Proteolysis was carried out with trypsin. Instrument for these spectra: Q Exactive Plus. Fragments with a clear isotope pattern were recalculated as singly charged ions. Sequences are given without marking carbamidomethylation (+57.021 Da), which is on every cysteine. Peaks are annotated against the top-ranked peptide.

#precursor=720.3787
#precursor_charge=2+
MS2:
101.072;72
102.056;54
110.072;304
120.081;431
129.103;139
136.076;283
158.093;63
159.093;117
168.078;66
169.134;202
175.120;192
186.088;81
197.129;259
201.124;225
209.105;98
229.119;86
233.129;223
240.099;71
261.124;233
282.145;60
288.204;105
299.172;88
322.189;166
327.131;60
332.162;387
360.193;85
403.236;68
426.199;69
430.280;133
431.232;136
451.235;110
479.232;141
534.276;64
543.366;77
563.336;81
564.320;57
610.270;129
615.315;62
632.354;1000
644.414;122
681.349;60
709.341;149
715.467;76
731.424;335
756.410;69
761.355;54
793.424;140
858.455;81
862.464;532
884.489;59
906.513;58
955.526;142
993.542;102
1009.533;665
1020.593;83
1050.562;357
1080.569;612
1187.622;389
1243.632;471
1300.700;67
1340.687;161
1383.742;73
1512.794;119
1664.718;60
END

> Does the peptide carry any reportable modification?
The answer is no.

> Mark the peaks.
mz,ion
175.12,y1 +R
632.35,y6
731.42,y7 +V
862.46,y8 +M
1009.53,y9 +F
1080.57,y10 +A
1243.63,y11 +Y
1340.69,y12 +P
197.13,b2 +VP
360.19,b3 +Y
431.23,b4 +A
709.34,b6 +FM
158.09,y1-NH3
169.13,a2
403.24,a4
681.35,a6
233.13,internal-PY-CO
261.12,internal-PY
332.16,internal-PYA
479.23,internal-PYAF
610.27,internal-PYAFM
120.08,imm. F
136.08,imm. Y

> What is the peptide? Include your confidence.
VPYAFMVPVFGGR (confident, 99%)

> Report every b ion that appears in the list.
b2, b3, b4 and b6.

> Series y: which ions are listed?
y1, y6, y7, y8, y9, y10, y11 and y12.

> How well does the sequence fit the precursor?
Calc. m/z 720.3788, error -0.2 ppm.